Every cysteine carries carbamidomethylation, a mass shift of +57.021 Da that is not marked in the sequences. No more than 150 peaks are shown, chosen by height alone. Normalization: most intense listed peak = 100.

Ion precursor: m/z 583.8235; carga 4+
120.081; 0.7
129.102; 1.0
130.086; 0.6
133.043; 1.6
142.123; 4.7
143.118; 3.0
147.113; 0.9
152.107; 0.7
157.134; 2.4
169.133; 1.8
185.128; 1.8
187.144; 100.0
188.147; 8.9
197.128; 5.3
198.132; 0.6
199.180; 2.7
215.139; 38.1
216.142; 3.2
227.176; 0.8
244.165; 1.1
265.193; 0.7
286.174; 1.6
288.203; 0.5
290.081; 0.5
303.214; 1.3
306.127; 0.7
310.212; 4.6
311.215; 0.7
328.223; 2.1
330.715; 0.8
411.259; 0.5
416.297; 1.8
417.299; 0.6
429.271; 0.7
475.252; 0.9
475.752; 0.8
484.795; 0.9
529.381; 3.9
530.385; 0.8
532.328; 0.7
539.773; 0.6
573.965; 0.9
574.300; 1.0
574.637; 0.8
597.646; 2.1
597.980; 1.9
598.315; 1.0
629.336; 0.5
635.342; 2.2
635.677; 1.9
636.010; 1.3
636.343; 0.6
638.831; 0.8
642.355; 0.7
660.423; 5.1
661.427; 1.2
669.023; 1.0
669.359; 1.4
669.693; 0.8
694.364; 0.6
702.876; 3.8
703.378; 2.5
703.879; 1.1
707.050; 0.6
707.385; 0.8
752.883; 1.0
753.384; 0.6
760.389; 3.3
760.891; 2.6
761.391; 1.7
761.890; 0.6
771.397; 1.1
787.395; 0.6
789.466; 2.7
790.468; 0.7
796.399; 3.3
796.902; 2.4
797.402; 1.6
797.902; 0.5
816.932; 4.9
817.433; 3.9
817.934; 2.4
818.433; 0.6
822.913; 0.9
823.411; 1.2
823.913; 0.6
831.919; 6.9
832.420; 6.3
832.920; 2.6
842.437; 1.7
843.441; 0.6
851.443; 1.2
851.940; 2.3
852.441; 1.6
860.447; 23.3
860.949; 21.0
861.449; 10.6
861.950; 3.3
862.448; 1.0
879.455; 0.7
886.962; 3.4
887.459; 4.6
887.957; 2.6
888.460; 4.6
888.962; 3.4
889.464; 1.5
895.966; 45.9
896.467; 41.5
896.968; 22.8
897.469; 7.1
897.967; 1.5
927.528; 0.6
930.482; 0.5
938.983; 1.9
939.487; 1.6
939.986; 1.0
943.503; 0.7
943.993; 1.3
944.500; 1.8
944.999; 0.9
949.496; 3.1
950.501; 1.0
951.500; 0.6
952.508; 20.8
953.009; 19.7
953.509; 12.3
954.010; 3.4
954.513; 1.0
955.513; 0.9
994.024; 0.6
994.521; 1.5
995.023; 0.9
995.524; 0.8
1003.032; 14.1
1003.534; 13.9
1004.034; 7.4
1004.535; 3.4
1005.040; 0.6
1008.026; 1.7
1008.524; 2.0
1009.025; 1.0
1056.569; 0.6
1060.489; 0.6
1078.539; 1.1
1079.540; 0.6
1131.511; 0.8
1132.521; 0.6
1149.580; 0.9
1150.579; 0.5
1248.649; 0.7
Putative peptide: TLITLASLDRVAECEMLIRK (secure)
Modifications: only the fixed ones
Molecular formula: C100H178N28O31S2
Bond coverage: 18 of 19
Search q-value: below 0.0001
Protein's organism: Trichoplusia ni
Observed mass: 2331.265 Da
Stretches of unproven order: T1-L2
Ions assigned:
187.14 → a2
895.97 → y15^2
896.47 → y15^2 M+1
215.14 → b2
860.45 → y14^2
896.97 → y15^2 M+2
860.95 → y14^2 M+1
952.51 → y16^2
953.01 → y16^2 M+1
1003.03 → y17^2
1003.53 → y17^2 M+1
953.51 → y16^2 M+2
861.45 → y14^2 M+2
188.15 → a2 M+1
1004.03 → y17^2 M+2
897.47 → y15^2 M+3
197.13 → b2-H2O
660.42 → y5
816.93 → y13^2
310.21 → b3-H2O
888.46 → y15-NH3^2 M+2
887.46 → y15-NH3^2
817.43 → y13^2 M+1
529.38 → y4
702.88 → y11^2
888.96 → y15-NH3^2 M+3
1004.54 → y17^2 M+3
886.96 → y15-H2O^2
954.01 → y16^2 M+3
861.95 → y14^2 M+3
760.39 → y12^2
216.14 → b2 M+1
949.50 → y7
789.47 → y6
199.18 → internal LI-CO
887.96 → y15-NH3^2 M+1
760.89 → y12^2 M+1
703.38 → y11^2 M+1
817.93 → y13^2 M+2
157.13 → internal LA-CO
851.94 → y14-NH3^2
635.34 → y16^3
328.22 → b3
597.65 → y15^3
597.98 → y15^3 M+1
635.68 → y16^3 M+1
185.13 → internal LA
944.50 → y16-NH3^2 M+1
416.30 → y3
761.39 → y12^2 M+2
852.44 → y14-NH3^2 M+1
133.04 → imm(C(cam))
286.17 → internal TLA
994.52 → y17-NH3^2
669.36 → y17^3 M+1
303.21 → y2
636.01 → y16^3 M+2
943.99 → y16-NH3^2
661.43 → y5 M+1
851.44 → y14-H2O^2
703.88 → y11^2 M+2
1078.54 → y8
574.30 → y14^3 M+1
598.32 → y15^3 M+2
669.02 → y17^3
950.50 → y7 M+1
129.10 → y1-H2O
1149.58 → y9
945.00 → y16-NH3^2 M+2
573.97 → y14^3
475.25 → y7^2
995.02 → y17-NH3^2 M+1
147.11 → y1
530.39 → y4 M+1
995.52 → y17-NH3^2 M+2
227.18 → internal LI
574.64 → y14^3 M+2
330.72 → y5^2
475.75 → y7^2 M+1
669.69 → y17^3 M+2
790.47 → y6 M+1
429.27 → b4
311.22 → b3-H2O M+1
943.50 → y16-H2O^2
265.19 → y4^2
1248.65 → y10
1079.54 → y8 M+1
994.02 → y17-H2O^2
636.34 → y16^3 M+3
951.50 → y7 M+2
694.36 → y11-NH3^2
818.43 → y13^2 M+3
539.77 → y8^2
198.13 → b2-H2O M+1
761.89 → y12^2 M+3
130.09 → y1-NH3
417.30 → y3 M+1
411.26 → b4-H2O
1150.58 → y9 M+1
290.08 → internal EC

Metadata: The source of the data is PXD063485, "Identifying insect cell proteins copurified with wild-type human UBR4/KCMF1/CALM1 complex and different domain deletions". The biological source of the sample is Trichoplusia ni. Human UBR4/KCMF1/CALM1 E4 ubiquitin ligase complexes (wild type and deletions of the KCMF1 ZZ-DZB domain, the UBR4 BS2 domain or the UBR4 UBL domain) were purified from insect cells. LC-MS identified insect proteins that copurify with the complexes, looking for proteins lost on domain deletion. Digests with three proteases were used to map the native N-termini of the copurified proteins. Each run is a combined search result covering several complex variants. Sample conditions: strain: High Five cells; material: purified recombinant human UBR4/KCMF1/CALM1 complex with copurified insect proteins; extract: HisTrap affinity and size-exclusion purification. The protein sample was treated with trypsin for digestion. For these measurements the instrument was Orbitrap Exploris 480 and fragmentation was done by HCD.